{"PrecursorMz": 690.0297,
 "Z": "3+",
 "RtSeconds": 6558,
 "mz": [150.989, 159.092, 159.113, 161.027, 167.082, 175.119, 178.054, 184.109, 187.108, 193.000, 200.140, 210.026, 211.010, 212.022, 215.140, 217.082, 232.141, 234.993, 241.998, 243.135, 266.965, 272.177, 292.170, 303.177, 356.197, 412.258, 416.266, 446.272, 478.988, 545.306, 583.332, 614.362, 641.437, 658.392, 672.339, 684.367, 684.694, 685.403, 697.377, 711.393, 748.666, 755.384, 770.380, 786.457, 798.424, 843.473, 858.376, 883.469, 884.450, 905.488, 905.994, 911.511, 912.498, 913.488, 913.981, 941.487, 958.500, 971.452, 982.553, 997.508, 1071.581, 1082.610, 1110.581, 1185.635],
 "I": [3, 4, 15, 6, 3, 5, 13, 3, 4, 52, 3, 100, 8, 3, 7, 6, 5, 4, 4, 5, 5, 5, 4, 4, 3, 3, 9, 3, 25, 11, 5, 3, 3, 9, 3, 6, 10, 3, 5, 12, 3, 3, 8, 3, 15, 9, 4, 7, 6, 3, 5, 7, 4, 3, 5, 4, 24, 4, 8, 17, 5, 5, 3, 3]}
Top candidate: LEDARNALNLN[Deamidated]GQLEIAGR, high
Calculated monoisotopic mass: 2067.0709 Da | Error: -1.7 ppm | Matched intensity: 28% | Cleavages seen: 13 of 18 | Precursor neutral mass: 2067.067 Da | Residues the ladder does not order: L1-E2, D3-A7
Peak annotations:
175.119 → y1
215.140 → a2
232.141 → y2
243.135 → b2
303.177 → y3
412.258 → ALNL internal
416.266 → y4
545.306 → y5
658.392 → y6
684.367 → precursor-NH3 3+
770.380 → b7
786.457 → y7
843.473 → y8
883.469 → b8
913.488 → y17 2+
941.487 → y9-NH3
958.500 → y9
997.508 → b9
1071.581 → y10
1110.581 → b10
1185.635 → y11

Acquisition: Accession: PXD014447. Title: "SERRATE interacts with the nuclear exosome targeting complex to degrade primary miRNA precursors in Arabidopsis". Origin (species): Arabidopsis thaliana. Co-immunoprecipitation with tagged NEXT complex subunits (ZCCHC8A, ZCCHC8B, RBM7) and SERRATE from Arabidopsis flowers was used to identify interaction partners, compared with control IPs in wild-type Col-0. The study tests whether SERRATE recruits the nuclear exosome targeting complex to degrade primary miRNA precursors. Digestion: trypsin. The experiment used Q Exactive as its mass spectrometer.